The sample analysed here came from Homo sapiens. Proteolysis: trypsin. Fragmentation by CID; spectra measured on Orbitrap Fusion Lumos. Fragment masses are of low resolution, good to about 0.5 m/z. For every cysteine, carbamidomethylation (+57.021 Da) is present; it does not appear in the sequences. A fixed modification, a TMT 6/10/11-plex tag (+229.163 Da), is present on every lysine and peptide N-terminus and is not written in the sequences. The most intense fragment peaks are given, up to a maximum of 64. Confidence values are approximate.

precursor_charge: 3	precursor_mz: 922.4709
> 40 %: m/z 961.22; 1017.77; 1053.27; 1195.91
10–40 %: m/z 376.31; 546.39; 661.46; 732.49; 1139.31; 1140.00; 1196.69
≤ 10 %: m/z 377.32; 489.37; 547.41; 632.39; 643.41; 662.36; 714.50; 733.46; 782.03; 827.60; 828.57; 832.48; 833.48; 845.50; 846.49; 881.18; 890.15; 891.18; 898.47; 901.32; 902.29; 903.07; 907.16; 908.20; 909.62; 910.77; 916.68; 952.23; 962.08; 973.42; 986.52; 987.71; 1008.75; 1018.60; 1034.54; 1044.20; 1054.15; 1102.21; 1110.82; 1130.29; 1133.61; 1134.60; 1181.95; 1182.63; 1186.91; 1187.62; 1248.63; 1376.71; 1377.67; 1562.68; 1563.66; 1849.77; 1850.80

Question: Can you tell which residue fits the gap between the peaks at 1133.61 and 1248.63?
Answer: With a residue mass of 115.03, aspartate (D) matches the gap of 115.02.

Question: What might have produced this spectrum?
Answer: TDWSLSDVDQWDTAALADGIK (99%)

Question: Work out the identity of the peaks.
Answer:
y1	376.31
y2	489.37
y3	546.39
y4	661.46
y5	732.49
y6	845.50
b3	632.39
b5	832.48
b7	1034.54
b8	1133.61
b9	1248.63
b10	1376.71
b11	1562.68
b11++	782.03
b13++	890.15
b14	1849.77
b15++	961.22
b16++	1017.77
b17++	1053.27
b19++	1139.31
b20++	1195.91
y4-H2O	643.41
y5-H2O	714.50
y6-H2O	827.60
b17-H2O++	1044.20
y1 13C	377.32
y3 13C	547.41
y4 13C	662.36
y5 13C	733.46
b5 13C	833.48
y6 13C	846.49
b8 13C	1134.60
b10 13C	1377.67
b11 13C	1563.66
b14 13C	1850.80

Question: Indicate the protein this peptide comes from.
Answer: Phosphatidylinositol 3-kinase regulatory subunit beta (PIK3R2, O00459), residues 155 to 175.

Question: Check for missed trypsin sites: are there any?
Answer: No, none.

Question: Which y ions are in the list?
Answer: y1, y2, y3, y4, y5 and y6.